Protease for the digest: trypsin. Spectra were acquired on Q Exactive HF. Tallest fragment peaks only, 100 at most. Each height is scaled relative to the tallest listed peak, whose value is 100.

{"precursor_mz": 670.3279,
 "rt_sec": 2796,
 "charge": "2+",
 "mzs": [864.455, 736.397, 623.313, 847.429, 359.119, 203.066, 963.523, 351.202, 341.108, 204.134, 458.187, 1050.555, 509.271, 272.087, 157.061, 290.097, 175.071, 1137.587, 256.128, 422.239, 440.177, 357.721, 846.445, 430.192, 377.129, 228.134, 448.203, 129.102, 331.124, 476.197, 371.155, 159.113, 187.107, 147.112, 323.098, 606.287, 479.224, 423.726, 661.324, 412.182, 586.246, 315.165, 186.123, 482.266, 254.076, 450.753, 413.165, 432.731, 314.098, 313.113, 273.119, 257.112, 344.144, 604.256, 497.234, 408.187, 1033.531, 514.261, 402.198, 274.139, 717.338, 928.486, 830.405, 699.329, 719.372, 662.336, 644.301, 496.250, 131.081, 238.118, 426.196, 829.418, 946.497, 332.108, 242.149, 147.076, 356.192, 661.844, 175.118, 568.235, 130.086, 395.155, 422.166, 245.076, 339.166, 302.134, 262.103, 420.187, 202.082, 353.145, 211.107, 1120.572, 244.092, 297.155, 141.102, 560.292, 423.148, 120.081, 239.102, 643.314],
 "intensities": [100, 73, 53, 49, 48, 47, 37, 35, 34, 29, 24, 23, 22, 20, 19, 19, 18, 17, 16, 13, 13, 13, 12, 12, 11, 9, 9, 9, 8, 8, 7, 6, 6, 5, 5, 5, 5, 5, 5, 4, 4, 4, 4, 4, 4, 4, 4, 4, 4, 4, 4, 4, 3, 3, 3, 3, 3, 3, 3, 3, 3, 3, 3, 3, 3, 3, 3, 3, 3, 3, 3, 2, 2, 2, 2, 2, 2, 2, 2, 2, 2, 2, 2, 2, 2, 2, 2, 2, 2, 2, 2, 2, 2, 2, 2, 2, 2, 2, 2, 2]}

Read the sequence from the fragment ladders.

The precursor is at m/z 670.3279, its charge is 2+, and its neutral mass is 1338.641 Da.

y series from the C-terminal end, starting value H2O + H+ (19.018):
y1 147.112: +128.094 = K
y2 204.134: +57.022 = G
y3 351.202: +147.068 = F
y4 422.239: +71.037 = A
y5 509.271: +87.032 = S
y6 623.313: +114.042 = N
y7 736.397: +113.084 = L/I
y8 864.455: +128.058 = Q
y9 963.523: +99.068 = V
y10 1050.555: +87.032 = S
y11 1137.587: +87.032 = S
The whole peptide (MH+) lies 202.06 above the last y ion, matching possibly A + M, or D + S

Reading the b ions from the N-terminus, with a proton (1.007) as the start:
b2 203.066: +202.059 = possibly A + M, or D + S
b3 290.097: +87.031 = S
b4 377.129: +87.032 = S
b5 476.197: +99.068 = V
b6 604.256: +128.059 = Q
b7 717.338: +113.082 = L/I

The steps fix (202.059 Da)SSVQLNSAFGK, where a mass stands for residues that they leave open. Any L could be I.

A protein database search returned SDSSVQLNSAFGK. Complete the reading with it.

202.059 Da is SD, whose residues add up to 202.059.
Whole peptide: calculated 1338.642 Da, measured 1338.641.

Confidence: 0.99
Peak annotations: Imm-F = 120.08 | y1-H2O = 129.10 | y1-NH3 = 130.09 | y1 = 147.11 | a2 = 175.07 | y2-H2O = 186.12 | y2-NH3 = 187.11 | internal NS = 202.08 | b2 = 203.07 | y2 = 204.13 | internal VQ = 228.13 | internal QL = 242.15 | internal SSV-H2O = 256.13 | a3 = 262.10 | b3-H2O = 272.09 | internal NSA = 273.12 | internal SSV = 274.14 | b3 = 290.10 | internal SVQ-H2O = 297.16 | internal SVQ = 315.17 | y3 = 351.20 | internal QLN = 356.19 | b4-H2O = 359.12 | b4 = 377.13 | internal SSVQ = 402.20 | internal NSAF = 420.19 | y4 = 422.24 | y8-H2O++ = 423.73 | y8++ = 432.73 | a5 = 448.20 | b5-H2O = 458.19 | b5 = 476.20 | y9++ = 482.27 | y5 = 509.27 | y11-H2O++ = 560.29 | b6-H2O = 586.25 | b6 = 604.26 | y6-NH3 = 606.29 | y6 = 623.31 | p-H2O++ = 661.32 | b7-H2O = 699.33 | b7 = 717.34 | y7-NH3 = 719.37 | y7 = 736.40 | y8-H2O = 846.45 | y8-NH3 = 847.43 | y8 = 864.46 | y9-NH3 = 946.50 | y9 = 963.52 | y10-NH3 = 1033.53 | y10 = 1050.56 | y11 = 1137.59